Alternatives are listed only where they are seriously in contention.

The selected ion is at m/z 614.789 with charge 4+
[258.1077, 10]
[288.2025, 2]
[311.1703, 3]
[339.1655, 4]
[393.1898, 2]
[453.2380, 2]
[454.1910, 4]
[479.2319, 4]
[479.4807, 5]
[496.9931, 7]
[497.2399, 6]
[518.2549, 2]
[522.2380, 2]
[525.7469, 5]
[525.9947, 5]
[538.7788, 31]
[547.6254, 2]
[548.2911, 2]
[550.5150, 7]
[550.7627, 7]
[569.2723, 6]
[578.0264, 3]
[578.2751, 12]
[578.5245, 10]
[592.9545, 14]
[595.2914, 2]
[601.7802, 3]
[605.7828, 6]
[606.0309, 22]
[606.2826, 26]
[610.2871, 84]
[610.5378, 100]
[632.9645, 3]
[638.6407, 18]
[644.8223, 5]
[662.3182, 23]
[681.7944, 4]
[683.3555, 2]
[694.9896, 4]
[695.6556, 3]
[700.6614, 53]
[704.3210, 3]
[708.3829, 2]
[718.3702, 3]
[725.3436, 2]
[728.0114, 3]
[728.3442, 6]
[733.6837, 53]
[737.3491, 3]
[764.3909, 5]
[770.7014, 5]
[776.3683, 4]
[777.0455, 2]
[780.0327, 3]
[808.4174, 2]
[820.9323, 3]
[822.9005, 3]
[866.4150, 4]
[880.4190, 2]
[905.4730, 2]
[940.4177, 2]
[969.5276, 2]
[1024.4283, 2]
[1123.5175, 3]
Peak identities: 393.1898 = y3+, 522.2380 = y4+, 538.7788 = y9++, 644.8223 = y11++, 569.2723 = y14+++, 592.9545 = y15+++, 638.6407 = y16+++, 662.3182 = y17+++, 700.6614 = y18+++, 525.7469 = y18++++, 733.6837 = y19+++, 550.5150 = y19++++, 776.3683 = y20+++, 258.1077 = b2+, 880.4190 = y15-NH3++, 339.1655 = b3-H2O+, 454.1910 = b4-H2O+, 681.7944 = b12-H2O++, 610.2871 = precursor-H2O++++, 610.5378 = precursor-NH3++++, 525.9947 = y18++++ isotope, 550.7627 = y19++++ isotope
Top candidate: EQVDAHATRC[Carbamidomethyl]PDVAIRDEMSR [99%]
Modified residues: carbamidomethylation on C10 | Share of listed intensity explained: 70% | Backbone bonds with an ion: 11 of 20 | Species: Myxococcus xanthus

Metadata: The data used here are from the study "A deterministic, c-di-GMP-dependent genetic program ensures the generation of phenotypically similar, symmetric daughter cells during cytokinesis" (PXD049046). Organism: Myxococcus xanthus. Recorded for this sample: material: cells; treatment: biotin 100 µM and cephalexin 35 µg/ml; time: 4 h; medium: 1% CTT liquid medium; extract: streptavidin enrichment of biotinylated proteins, on-bead tryptic digest. Proteins were subjected to digestion with trypsin. Fragmentation by HCD; spectra measured on Orbitrap Exploris 480.